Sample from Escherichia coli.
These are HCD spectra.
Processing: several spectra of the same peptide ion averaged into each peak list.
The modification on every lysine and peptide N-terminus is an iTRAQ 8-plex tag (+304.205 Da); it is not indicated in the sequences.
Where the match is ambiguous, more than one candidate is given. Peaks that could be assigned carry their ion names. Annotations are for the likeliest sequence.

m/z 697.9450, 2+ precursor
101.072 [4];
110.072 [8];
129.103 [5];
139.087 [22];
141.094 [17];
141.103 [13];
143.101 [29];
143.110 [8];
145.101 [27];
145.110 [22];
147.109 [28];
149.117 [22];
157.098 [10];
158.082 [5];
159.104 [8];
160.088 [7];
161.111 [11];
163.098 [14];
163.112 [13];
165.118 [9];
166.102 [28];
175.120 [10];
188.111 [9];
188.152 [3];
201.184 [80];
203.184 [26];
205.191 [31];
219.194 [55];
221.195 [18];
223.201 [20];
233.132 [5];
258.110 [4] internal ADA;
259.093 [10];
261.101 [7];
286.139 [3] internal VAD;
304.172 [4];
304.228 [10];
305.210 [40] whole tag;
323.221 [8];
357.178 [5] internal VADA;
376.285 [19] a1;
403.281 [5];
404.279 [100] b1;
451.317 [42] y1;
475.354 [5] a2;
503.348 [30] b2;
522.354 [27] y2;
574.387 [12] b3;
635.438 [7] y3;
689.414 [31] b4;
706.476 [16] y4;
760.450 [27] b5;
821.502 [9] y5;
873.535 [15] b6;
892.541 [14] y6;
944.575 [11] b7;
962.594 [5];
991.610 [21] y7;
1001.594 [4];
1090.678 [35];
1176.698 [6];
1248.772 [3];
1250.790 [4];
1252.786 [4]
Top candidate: VVADAIAK (almost certain)
Modified residues: only the fixed ones | Molecular formula: C49[13C]14H111N15[15N]2O17 | Calculated monoisotopic mass: 1393.8754 Da | Matched intensity: 39% | Protein match: Pyruvate dehydrogenase E1 component (aceE, P0AFG8)